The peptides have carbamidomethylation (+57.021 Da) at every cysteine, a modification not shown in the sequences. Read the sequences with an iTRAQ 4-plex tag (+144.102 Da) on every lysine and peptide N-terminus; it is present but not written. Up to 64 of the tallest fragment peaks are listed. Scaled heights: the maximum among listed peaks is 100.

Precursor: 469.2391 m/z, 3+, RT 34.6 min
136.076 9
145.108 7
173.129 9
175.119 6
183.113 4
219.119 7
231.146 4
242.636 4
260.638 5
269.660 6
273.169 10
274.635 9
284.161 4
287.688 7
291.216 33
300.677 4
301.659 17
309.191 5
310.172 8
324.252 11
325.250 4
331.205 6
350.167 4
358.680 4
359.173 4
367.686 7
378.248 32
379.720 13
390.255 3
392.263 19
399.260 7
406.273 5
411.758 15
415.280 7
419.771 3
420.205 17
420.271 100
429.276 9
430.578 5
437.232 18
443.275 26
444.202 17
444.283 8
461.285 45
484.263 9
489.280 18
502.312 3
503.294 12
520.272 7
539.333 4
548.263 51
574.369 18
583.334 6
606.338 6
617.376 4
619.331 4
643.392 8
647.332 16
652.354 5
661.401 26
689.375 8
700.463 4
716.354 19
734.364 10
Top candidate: QM[Oxidation]QVSLT[Phospho]SK, probability 95%
Calculated mass: 1404.6928 Da
Cleavages seen: 7 of 8
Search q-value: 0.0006
Species: Homo sapiens
Measured neutral mass: 1404.695 Da
Peak labels:
ion	m/z
y1	291.216
y2	378.248
b1	273.169
b2	420.205
b3	548.263
b4	647.332
b5	734.364
y3-H3PO4	461.285
y3-H3PO4^2+	231.146
y4-H3PO4	574.369
y4-H3PO4^2+	287.688
y5-H3PO4	661.401
y5-H3PO4^2+	331.205
b3-CH4SO	484.263
b4-CH4SO	583.334
b5-H2O	716.354
a3	520.272
cleaved tag	145.108

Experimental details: Source organism: Homo sapiens. Quantitative phosphoproteomics comparing a metastatic clone of the colorectal cancer cell line HCT116 with its non-metastatic parent clone. Conditions of this sample: strain: HCT116; material: cells; extract: IMAC phosphopeptide enrichment; itraq mix: metastatic clone (116, 117) and non-metastatic parent clone (114, 115). The enzyme used for digestion was trypsin. Spectrometer: LTQ Orbitrap Velos.